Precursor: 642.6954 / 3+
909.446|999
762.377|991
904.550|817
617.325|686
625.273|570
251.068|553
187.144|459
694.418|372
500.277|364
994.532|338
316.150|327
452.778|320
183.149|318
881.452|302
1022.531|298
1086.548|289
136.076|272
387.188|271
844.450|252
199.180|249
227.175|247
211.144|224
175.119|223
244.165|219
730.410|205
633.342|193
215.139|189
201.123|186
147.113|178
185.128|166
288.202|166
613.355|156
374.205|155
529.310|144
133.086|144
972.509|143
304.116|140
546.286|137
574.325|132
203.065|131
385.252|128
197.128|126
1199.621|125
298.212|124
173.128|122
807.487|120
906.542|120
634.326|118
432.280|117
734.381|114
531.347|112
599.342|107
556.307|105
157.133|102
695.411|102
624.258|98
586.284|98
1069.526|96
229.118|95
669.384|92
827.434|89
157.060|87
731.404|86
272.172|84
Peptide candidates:
1. RVTFEEFLPIYVTLAK, probability 0.99
Modified residues: none
Elemental formula: C93H144N20O24
Observed mass: 1925.064 Da
Order not shown by the fragments: R1-E5, T13-A15
What each peak is: y1 = 147.113, y4 = 432.280, y5 = 531.347, y6 = 694.418, y7 = 807.487, y8 = 904.550, y8 2+ = 452.778, b5 = 633.342, b6 = 762.377, b7 = 909.446, b8 = 1022.531, y2-NH3 = 201.123, y14-NH3 2+ = 827.434, a6 = 734.381, a7 = 881.452, a8 = 994.532, internal-PIY = 374.205, internal-PIYVT = 574.325, imm(Y) = 136.076
Likely co-fragmented peptide: SDIAILLINQNIAEEIR, 3+, precursor 642.36. Ions: y1 = 175.119, b2 = 203.065, y2 = 288.202, b3 = 316.150, b4 = 387.188, y4 = 546.286, b6 = 613.355, y5 = 617.325, y6 = 730.410, y7 = 844.450, y8 = 972.509, y9 = 1086.548

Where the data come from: The sample is from Pocillopora acuta. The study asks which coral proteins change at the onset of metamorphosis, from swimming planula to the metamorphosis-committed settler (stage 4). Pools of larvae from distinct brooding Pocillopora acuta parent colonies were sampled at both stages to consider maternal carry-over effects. Sample conditions: material: whole larvae (pool of 10); time: stage 4 settler. The digest was prepared with trypsin. MS instrument: Q Exactive HF | fragmentation: HCD.